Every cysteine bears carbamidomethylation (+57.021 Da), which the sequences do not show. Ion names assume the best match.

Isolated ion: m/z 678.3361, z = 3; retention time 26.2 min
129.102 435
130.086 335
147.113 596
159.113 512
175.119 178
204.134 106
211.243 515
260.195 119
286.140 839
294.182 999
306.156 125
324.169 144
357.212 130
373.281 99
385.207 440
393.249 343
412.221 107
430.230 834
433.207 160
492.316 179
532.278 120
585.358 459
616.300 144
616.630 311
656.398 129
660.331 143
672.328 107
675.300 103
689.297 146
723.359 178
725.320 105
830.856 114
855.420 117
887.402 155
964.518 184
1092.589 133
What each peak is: {"y1 +K": 147.113, "y2 +L": 260.195, "y3 +L": 373.281, "y5 +PD": 585.358, "y6 +A": 656.398, "y10": 964.518, "y12 +GA": 1092.589, "y15^2 +HSE": 723.359, "y17^2 +TY": 855.420, "y18^3 +H": 616.300, "b3 +SVH": 324.169, "b14^2": 689.297, "b17^2 +APD": 830.856, "b18^2 +L": 887.402, "y1-H2O": 129.102, "y1-NH3": 130.086, "b3-H2O": 306.156, "a2": 159.113, "p-H2O^3": 672.328, "y18^3 13C": 616.630}
Ranked matches:
#1 SVHTYHSEGAGGGHAPDLLK, 0.90
PTMs: none; Formula: C88H133N27O29; Theoretical neutral mass: 2031.9763 Da; Precursor mass error: +5.0 ppm; Matched intensity: 46%; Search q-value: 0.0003; Protein: Urease subunit alpha 2 (ureC2, Q57CE8); Organism: Brucella abortus; Order not fixed by the main ion series: S1-V2, T4-Y5, H6-E8, G9-A10, G11-H14, P16-D17

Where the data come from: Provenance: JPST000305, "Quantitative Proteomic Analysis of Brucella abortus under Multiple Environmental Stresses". The sample was obtained from Brucella abortus. Sample conditions: strain: 104-M; material: cells. enzyme=trypsin. What were the spectra measured on? Q Exactive.